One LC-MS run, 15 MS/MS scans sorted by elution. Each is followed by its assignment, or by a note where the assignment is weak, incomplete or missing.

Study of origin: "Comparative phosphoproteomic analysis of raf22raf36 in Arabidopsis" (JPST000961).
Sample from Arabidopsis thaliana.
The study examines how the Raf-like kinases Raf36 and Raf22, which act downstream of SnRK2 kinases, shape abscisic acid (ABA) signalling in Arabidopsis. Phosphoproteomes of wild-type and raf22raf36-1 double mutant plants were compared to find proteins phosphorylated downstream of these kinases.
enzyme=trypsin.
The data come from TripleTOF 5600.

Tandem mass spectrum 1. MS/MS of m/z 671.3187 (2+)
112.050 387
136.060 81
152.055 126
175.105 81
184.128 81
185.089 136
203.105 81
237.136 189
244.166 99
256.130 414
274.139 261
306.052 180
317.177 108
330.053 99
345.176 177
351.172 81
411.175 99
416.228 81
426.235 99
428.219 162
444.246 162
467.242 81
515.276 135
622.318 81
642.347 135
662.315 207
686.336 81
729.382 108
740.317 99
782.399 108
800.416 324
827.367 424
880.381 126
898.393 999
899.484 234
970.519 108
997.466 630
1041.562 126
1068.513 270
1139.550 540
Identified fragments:
244.166	y2
740.317	y6
827.367	y7
898.393	y8
997.466	y9
1068.513	y10
1139.550	y11
203.105	b2
274.139	b3
345.176	b4
444.246	b5
515.276	b6
428.219	y4-H3PO4
642.347	y6-H3PO4
729.382	y7-H3PO4
800.416	y8-H3PO4
880.381	y8-H2O
899.484	y9-H3PO4
970.519	y10-H3PO4
1041.562	y11-H3PO4
185.089	b2-H2O
256.130	b3-H2O
426.235	b5-H2O
175.105	a2
622.318	parent-H3PO4^2+
662.315	parent-H2O^2+
ID: TTAAVASTLDS(ph)PK
Reliability: 0.98
Precursor mass error: +0.3 ppm

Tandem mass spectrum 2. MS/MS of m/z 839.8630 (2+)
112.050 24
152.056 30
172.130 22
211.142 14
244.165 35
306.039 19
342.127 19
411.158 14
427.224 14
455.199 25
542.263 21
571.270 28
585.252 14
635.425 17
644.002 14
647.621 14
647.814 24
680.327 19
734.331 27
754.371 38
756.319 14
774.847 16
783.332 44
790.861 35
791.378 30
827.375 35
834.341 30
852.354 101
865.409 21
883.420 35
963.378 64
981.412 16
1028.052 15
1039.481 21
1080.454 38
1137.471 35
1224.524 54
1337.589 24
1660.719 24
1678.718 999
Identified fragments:
244.165	y2
411.158	y3
852.354	y7
1080.454	y9
1137.471	y10
1224.524	y11
783.332	y14^2+
211.142	b2
827.375	b8
427.224	y4-H3PO4
754.371	y7-H3PO4
834.341	y7-H2O
883.420	y8-H3PO4
963.378	y8-H2O
734.331	y14-H3PO4^2+
680.327	b7-H2O
1337.589	b13-H3PO4
790.861	parent-H3PO4^2+
1678.718	parent
342.127	int PDE
585.252	int PDESGV
ID: LPDESGVEPTENS(ph)PK
Reliability: 0.99
Precursor mass error: -1.2 ppm

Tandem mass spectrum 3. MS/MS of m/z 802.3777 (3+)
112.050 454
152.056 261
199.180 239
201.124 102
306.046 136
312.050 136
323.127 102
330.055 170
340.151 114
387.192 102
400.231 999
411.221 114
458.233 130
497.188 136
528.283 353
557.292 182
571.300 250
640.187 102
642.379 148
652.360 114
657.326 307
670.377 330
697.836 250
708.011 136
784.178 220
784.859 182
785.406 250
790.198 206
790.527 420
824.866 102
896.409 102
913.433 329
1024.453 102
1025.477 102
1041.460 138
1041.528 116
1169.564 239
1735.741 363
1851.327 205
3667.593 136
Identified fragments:
400.231	y3
528.283	y4
657.326	y5
913.433	y7
1041.528	y8
1169.564	y9
697.836	y11^2+
824.866	y13^2+
1735.741	y14
571.300	b6
670.377	b7
896.409	y7-NH3
652.360	b7-H2O
199.180	a2
642.379	a7
201.124	int LS
ID: LLSGEAVSSS(ph)PQQQQQEQPQR
Reliability: 0.75
Not ruled out: LLSGEAVSS(ph)SPQQQQQEQPQR [0.15]; LLSGEAVS(ph)SSPQQQQQEQPQR [0.10]
These differ only in where the modification sits.

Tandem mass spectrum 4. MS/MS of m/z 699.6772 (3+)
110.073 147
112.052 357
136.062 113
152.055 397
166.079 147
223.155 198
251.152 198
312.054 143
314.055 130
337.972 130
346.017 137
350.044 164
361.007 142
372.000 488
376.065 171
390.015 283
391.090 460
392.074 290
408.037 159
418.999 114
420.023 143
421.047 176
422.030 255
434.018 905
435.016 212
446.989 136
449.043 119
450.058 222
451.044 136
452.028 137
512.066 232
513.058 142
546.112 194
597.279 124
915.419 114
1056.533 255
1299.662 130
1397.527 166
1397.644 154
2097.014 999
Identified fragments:
1056.533	y11
251.152	b2
915.419	y17-NH3^2+
223.155	a2
2097.014	parent
110.073	H immonium
ID: HLQEIPRS(ph)PSASPDNGIAK
Reliability: 0.45
Not ruled out: HLQEIPRSPSAS(ph)PDNGIAK [0.10]
These differ only in where the modification sits.

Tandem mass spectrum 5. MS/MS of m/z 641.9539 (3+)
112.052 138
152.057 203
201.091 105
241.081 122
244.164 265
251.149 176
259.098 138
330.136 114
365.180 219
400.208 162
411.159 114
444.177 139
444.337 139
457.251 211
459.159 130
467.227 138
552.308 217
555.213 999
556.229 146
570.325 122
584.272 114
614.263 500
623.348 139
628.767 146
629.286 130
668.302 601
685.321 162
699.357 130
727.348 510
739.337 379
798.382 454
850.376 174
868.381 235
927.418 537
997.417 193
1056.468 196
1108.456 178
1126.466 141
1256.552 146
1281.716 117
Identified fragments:
244.164	y2
411.159	y3
555.213	y5
668.302	y6
739.337	y7
868.381	y8
997.417	y9
1126.466	y10
251.149	b2
467.227	b4
614.263	b5
727.348	b6
798.382	b7
927.418	b8
1056.468	b9
1256.552	b11
628.767	b11^2+
685.321	b12^2+
570.325	y6-H3PO4
850.376	y8-H2O
1108.456	y10-H2O
ID: LHSEM(ox)IAEEEAIGSS(ph)PK
Reliability: 0.95
Precursor mass error: +3.4 ppm; Protein's organism: Arabidopsis thaliana

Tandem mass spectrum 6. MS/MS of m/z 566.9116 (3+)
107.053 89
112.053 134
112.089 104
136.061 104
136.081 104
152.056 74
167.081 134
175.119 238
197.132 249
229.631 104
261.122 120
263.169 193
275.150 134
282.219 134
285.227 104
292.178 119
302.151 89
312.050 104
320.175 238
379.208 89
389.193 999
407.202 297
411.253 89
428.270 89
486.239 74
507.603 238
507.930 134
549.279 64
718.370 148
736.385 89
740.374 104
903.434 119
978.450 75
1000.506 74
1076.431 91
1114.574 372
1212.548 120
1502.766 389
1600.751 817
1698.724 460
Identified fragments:
175.119	y1
428.270	y3
263.169	y4^2+
1212.548	y9
320.175	b2
411.253	y3-NH3
379.208	y6-H3PO4^2+
1114.574	y9-H3PO4
389.193	b3-H3PO4
486.239	b4-H3PO4
1076.431	b8-H3PO4
292.178	a2
1698.724	parent
ID: RYS(ph)PPYYS(ph)PPRR
Reliability: 0.90
Not ruled out: RYSPPY(ph)YS(ph)PPRR [0.05]
These differ only in where the modification sits.
Precursor mass error: +0.8 ppm

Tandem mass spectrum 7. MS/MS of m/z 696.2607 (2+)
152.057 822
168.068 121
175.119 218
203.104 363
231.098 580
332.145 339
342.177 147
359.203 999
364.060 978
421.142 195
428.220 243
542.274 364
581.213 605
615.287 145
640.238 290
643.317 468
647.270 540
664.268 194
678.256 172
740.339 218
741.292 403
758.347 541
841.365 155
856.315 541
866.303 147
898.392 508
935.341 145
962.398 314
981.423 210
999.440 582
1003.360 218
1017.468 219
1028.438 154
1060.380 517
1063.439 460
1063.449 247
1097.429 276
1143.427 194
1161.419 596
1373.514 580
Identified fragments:
175.119	y1
359.203	y3
640.238	y5
741.292	y6
856.315	y7
1003.360	y8
1060.380	y9
1161.419	y10
581.213	y10^2+
231.098	b2
332.145	b3
866.303	b8
342.177	y3-NH3
428.220	y4-H3PO4
542.274	y5-H3PO4
643.317	y6-H3PO4
758.347	y7-H3PO4
962.398	y9-H3PO4
1063.449	y10-H3PO4
1097.429	y10-CH4SO
1143.427	y10-H2O
935.341	b9-H3PO4
203.104	a2
647.270	parent-H3PO4^2+
ID: TETGM(ox)DTNS(ph)PSR
Reliability: 0.98
Precursor mass error: -0.2 ppm

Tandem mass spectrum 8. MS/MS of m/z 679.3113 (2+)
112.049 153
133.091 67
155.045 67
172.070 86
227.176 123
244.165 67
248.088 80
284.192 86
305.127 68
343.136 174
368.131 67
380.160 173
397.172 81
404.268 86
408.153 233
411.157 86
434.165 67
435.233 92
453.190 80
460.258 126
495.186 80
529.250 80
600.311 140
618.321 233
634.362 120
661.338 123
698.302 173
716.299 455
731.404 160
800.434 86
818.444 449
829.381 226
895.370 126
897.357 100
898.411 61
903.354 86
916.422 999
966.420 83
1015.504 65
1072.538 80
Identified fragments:
244.165	y2
411.157	y3
716.299	y6
829.381	y7
916.422	y8
1015.504	y9
172.070	b2
343.136	b4
460.258	y4-H3PO4
618.321	y6-H3PO4
698.302	y6-H2O
731.404	y7-H3PO4
818.444	y8-H3PO4
898.411	y8-H2O
155.045	b2-NH3
ID: GNNGVSIGTFS(ph)PK
Reliability: 0.99
Precursor mass error: +0.4 ppm

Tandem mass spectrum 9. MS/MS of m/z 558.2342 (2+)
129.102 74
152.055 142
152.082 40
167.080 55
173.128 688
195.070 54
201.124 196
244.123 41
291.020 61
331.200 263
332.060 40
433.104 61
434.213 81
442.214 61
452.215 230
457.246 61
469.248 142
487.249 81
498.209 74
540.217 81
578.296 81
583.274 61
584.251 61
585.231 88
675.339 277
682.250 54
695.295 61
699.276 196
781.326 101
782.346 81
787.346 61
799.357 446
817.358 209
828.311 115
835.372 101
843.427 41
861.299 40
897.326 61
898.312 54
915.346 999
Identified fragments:
331.200	y3
585.231	y5
699.276	y6
828.311	y7
915.346	y8
201.124	b2
129.102	y1-H2O
487.249	y5-H3PO4
682.250	y6-NH3
173.128	a2
ID: SLSENSS(ph)PSK
Reliability: 0.75
Not ruled out: SLSENS(ph)SPSK [0.20]
These differ only in where the modification sits.

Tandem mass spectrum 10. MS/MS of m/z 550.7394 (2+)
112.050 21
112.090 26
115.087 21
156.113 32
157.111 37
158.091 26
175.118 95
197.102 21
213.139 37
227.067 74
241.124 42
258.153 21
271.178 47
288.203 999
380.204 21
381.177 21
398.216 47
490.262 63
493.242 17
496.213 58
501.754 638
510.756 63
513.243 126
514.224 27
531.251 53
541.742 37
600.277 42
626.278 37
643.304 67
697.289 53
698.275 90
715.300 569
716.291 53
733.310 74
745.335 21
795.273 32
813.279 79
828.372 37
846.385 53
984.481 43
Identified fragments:
175.118	y1
288.203	y2
490.262	y4
258.153	b2
813.279	b7
158.091	y1-NH3
271.178	y2-NH3
745.335	y7-H3PO4
846.385	y8-H3PO4
398.216	b4-H3PO4
513.243	b5-H3PO4
600.277	b6-H3PO4
715.300	b7-H3PO4
795.273	b7-H2O
828.372	b8-H3PO4
501.754	parent-H3PO4^2+
541.742	parent-H2O^2+
ID: RTAS(ph)DSDLR
Reliability: 0.85
Not ruled out: RTASDS(ph)DLR [0.15]
These differ only in where the modification sits.
Precursor mass error: -1.5 ppm

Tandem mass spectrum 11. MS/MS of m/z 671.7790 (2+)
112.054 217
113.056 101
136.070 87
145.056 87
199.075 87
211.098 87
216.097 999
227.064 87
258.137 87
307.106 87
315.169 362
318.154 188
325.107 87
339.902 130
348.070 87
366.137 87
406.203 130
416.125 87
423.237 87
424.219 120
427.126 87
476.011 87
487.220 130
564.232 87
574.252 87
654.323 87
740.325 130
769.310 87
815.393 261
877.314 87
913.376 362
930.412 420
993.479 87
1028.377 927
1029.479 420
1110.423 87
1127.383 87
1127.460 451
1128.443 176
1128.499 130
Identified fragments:
769.310	y6
913.376	y8
1028.377	y9
1127.460	y10
564.232	y10^2+
216.097	b2
315.169	b3
487.220	b5
574.252	b6
815.393	y8-H3PO4
930.412	y9-H3PO4
1029.479	y10-H3PO4
1110.423	y10-NH3
199.075	b2-NH3
ID: SQVDGSTEQS(ph)PK
Reliability: 0.85
Not ruled out: SQVDGST(ph)EQSPK [0.05]
These differ only in where the modification sits.
Precursor mass error: -1.1 ppm

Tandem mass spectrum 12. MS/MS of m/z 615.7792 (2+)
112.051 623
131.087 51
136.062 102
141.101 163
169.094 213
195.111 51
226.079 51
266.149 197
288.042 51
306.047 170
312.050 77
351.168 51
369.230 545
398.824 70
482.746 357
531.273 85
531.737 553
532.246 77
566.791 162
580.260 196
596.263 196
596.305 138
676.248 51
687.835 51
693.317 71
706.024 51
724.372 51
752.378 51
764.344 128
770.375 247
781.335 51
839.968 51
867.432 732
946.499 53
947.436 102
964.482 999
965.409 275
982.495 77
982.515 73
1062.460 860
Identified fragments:
369.230	y3
781.335	y7
965.409	y9
1062.460	y10
531.737	y10^2+
580.260	y11^2+
169.094	b2
266.149	b3
596.305	y6-H3PO4
770.375	y8-H3PO4
867.432	y9-H3PO4
964.482	y10-H3PO4
482.746	y10-H3PO4^2+
531.273	y11-H3PO4^2+
764.344	b9-H3PO4
141.101	a2
566.791	parent-H3PO4^2+
195.111	int PP
ID: APPPSSTGS(ph)PPR
Reliability: 0.65
Not ruled out: APPPSST(ph)GSPPR [0.25]; APPPSS(ph)TGSPPR [0.05]
These differ only in where the modification sits.

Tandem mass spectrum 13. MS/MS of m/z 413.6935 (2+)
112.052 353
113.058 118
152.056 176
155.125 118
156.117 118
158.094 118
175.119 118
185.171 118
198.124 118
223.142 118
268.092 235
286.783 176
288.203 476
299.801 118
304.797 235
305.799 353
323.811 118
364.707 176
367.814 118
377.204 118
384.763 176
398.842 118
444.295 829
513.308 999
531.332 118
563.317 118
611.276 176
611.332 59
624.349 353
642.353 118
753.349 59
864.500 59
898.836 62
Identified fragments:
175.119	y1
288.203	y2
444.295	y4
531.332	y5
158.094	y1-NH3
513.308	y5-H2O
642.353	y6-NH3
364.707	parent-H3PO4^2+
ID: S(ph)QSGVLR
Reliability: 0.80
Not ruled out: SQS(ph)GVLR [0.15]
These differ only in where the modification sits.

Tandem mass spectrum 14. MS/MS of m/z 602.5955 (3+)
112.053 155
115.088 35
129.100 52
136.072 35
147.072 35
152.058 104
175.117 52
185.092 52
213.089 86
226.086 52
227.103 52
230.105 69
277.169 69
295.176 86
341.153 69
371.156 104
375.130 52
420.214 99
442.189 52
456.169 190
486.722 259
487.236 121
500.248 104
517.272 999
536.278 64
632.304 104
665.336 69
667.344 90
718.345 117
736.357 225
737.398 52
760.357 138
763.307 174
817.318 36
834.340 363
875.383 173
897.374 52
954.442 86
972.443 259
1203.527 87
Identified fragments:
175.117	y1
420.214	y4
517.272	y5
632.304	y6
760.357	y7
875.383	y8
972.443	y9
486.722	y9^2+
763.307	b7
834.340	b8
500.248	y5-NH3
954.442	y9-H2O
295.176	b3-H3PO4
536.278	b6-H3PO4
665.336	b7-H3PO4
736.357	b8-H3PO4
817.318	b8-NH3
185.092	int PD-CO
213.089	int PD
371.156	int PGSE
442.189	int PGSEA
456.169	int PDQD
ID: S(ph)PKPGSEAPDQDPGSTR
Reliability: 0.70
Not ruled out: SPKPGS(ph)EAPDQDPGSTR [0.30]
These differ only in where the modification sits.

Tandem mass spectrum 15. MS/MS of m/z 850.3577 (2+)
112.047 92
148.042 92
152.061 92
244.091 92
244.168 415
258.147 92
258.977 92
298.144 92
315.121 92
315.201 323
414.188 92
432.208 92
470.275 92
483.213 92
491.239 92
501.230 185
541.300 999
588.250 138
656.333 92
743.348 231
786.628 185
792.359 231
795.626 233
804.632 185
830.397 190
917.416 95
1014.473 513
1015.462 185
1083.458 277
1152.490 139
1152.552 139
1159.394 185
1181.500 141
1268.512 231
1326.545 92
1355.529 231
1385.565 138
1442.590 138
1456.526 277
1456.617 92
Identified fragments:
244.168	y2
315.201	y3
541.300	y5
656.333	y6
743.348	y7
830.397	y8
917.416	y9
1014.473	y10
1268.512	y12
1355.529	y13
1442.590	y14
258.147	b3
432.208	b5
1159.394	b12
1456.526	b15
501.230	b6-H2O
ID: SAVSSSS(ph)PSSSDPEAPK
Reliability: 0.70
Not ruled out: SAVSSS(ph)SPSSSDPEAPK [0.25]
These differ only in where the modification sits.